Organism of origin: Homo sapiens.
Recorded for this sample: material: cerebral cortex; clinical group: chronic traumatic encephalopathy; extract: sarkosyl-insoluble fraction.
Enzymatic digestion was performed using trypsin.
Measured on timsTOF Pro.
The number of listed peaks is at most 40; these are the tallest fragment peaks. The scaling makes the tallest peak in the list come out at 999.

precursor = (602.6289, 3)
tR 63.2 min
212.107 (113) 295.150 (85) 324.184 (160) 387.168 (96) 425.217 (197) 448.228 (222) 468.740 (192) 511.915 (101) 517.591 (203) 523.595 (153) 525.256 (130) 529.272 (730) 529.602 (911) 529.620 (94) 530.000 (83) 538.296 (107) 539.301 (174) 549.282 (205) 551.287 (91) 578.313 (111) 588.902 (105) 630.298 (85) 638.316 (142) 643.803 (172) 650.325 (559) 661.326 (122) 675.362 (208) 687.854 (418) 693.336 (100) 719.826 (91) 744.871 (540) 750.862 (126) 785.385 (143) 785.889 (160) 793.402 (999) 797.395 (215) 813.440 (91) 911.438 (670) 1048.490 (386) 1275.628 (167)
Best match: GYPNVNIHNFTTSWR
Confidence: 0.99
Modifications: none
Theoretical neutral mass: 1804.8645 Da
Intensity explained: 69%
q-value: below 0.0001
From protein: Spectrin beta chain, non-erythrocytic 1 (SPTBN1, Q01082)
Position in protein: 189-203
Organism: Homo sapiens
Neutral mass: 1804.865 Da
Order taken from the database: G1-Y2, N6-I7, S13-R15
Ions assigned: 448.23: y3; 549.28: y4; 650.33: y5; 797.40: y6; 911.44: y7; 1048.49: y8; 1275.63: y10; 638.32: y10++; 687.85: y11++; 744.87: y12++; 793.40: y13++; 529.27: y13+++; 425.22: int(PNVN); 538.30: int(PNVNI); 675.36: int(PNVNIH); 529.60: y13+++ isotope